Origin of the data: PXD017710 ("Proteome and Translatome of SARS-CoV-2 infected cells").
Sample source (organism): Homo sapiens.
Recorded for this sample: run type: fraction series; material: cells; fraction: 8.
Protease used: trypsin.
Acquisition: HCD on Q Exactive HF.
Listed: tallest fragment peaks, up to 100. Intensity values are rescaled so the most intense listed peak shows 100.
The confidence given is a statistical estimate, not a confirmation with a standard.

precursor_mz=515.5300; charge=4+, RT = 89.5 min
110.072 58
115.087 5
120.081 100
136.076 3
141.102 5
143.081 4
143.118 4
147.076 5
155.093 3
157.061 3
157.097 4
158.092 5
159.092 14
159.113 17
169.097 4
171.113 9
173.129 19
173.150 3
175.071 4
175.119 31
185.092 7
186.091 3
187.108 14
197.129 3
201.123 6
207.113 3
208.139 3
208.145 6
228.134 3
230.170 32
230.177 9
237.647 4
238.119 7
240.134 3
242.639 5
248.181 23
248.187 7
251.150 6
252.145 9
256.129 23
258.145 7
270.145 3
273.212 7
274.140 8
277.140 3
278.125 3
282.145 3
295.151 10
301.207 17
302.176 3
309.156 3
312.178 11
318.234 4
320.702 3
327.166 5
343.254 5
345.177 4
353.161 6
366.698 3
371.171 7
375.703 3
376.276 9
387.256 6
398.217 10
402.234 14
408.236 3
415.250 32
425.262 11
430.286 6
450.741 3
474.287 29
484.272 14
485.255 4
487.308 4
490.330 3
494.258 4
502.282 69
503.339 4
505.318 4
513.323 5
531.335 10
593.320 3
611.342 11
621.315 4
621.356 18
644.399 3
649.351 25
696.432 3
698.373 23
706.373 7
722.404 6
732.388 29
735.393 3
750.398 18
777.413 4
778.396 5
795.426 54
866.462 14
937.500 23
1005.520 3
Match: (+229.16)-ANSFTVSSVAAPSWLHR
ID confidence: 99%
Chemical formula: C90[13C]4H144N25[15N]O26
Theoretical neutral mass: 2058.0850 Da
Precursor mass error: +2.9 ppm
Bond coverage: 13 of 16
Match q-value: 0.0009
From protein: Vigilin (HDLBP, Q00341)
Location: 361-377
Species: Homo sapiens
Measured neutral mass: 2058.091 Da
Annotation: 110.07: imm H, 115.09: internal AA-CO, 120.08: imm F, 141.10: internal AP-CO, 143.08: internal AA, 143.12: internal VA-CO, 147.08: internal SS-CO, 157.06: internal SS-H2O, 157.10: internal PS-CO, 158.09: y1-NH3, 159.09: imm W, 159.11: internal VS-CO, 169.10: internal AP, 171.11: internal VA, 173.13: internal TV-CO, 175.07: internal SS, 175.12: y1, 185.09: internal PS, 187.11: internal VS, 201.12: internal TV, 230.17: intact tag, 238.12: internal APS-H2O, 240.13: internal AAP, 251.15: internal LH, 256.13: internal APS, 258.15: internal SVA, 273.21: a1, 274.14: internal VSS, 295.15: y2-NH3, 301.21: b1, 312.18: y2, 327.17: internal AAPS, 345.18: internal SSVA, 353.16: internal PSW-H2O, 371.17: internal PSW, 387.26: a2, 398.22: y6²⁺, 408.24: y3-NH3, 415.25: b2, 425.26: y3, 474.29: a3, 484.27: b3-H2O, 485.26: b3-NH3, 502.28: b3, 611.34: y4, 621.32: internal PSWLH, 621.36: a4, 649.35: b4, 698.37: y5, 722.40: a5, 732.39: b5-H2O, 750.40: b5, 777.41: y6-H2O, 778.40: y6-NH3, 795.43: y6, 866.46: y7, 937.50: y8, 1005.52: b8-H2O